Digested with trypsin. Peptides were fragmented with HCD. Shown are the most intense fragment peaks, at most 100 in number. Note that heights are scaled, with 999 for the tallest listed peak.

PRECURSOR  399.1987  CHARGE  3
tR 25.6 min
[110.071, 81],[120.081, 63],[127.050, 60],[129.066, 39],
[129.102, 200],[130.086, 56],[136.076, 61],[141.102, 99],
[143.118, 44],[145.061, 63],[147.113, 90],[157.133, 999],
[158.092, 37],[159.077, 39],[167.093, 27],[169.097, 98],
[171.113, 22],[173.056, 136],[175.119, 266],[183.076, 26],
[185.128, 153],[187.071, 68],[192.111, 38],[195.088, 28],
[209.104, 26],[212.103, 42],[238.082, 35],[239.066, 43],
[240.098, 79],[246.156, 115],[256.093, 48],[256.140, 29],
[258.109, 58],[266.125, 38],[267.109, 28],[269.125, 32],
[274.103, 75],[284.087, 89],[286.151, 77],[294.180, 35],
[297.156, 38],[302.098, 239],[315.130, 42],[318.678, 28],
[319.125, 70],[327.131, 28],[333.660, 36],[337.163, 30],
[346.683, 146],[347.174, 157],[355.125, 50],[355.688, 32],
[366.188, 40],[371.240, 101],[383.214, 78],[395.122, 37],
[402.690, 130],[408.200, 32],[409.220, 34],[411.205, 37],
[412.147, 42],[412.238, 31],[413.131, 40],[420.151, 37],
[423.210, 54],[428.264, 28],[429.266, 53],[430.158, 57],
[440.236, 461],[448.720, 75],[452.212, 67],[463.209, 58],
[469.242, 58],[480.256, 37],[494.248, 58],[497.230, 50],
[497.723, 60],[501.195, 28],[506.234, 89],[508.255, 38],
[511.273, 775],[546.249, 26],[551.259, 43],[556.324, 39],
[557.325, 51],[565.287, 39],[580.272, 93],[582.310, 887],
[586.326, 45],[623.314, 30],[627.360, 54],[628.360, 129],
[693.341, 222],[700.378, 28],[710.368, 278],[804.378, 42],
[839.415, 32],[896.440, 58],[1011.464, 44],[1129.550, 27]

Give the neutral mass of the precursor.
1194.574 Da, obtained as 3 × (m/z − 1.00728).

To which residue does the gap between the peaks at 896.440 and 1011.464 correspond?
Peak-to-peak difference 115.024; matches asparagine (N) with deamidation, residue mass 115.027.

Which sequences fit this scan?
#1 ALN[+0.9840]GEQAAGHAR (confidence 0.99)

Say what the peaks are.
175.119 y1, 246.156 y2, 383.214 y3, 192.111 y3(2+), 440.236 y4, 511.273 y5, 256.140 y5(2+), 582.310 y6, 710.368 y7, 355.688 y7(2+), 839.415 y8, 896.440 y9, 448.720 y9(2+), 1011.464 y10, 506.234 y10(2+), 185.128 b2, 158.092 y1-NH3, 366.188 y3-NH3, 423.210 y4-NH3, 494.248 y5-NH3, 565.287 y6-NH3, 693.341 y7-NH3, 347.174 y7-NH3(2+), 411.205 y8-H2O(2+), 497.230 y10-H2O(2+), 497.723 y10-NH3(2+), 157.133 a2, 129.066 int AG, 145.061 int N[+0.9840]G-CO, 159.077 int GE-CO, 167.093 int GH-CO, 173.056 int N[+0.9840]G, 187.071 int GE, 195.088 int GH, 209.104 int HA, 240.098 int EQ-H2O, 258.109 int EQ, 266.125 int AGH, 284.087 int N[+0.9840]GE-H2O, 302.098 int N[+0.9840]GE, 315.130 int GEQ, 337.163 int AAGH, 430.158 int N[+0.9840]GEQ, 110.071 Imm-H

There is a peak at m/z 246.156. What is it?
The annotation at m/z 246.156 is y2, which stands for the last 2 residues (AR), charge 1+.

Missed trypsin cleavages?
Zero.

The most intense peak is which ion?
At m/z 157.133 the ion is a2, which denotes the first 2 residues (AL), charge 1+, minus CO.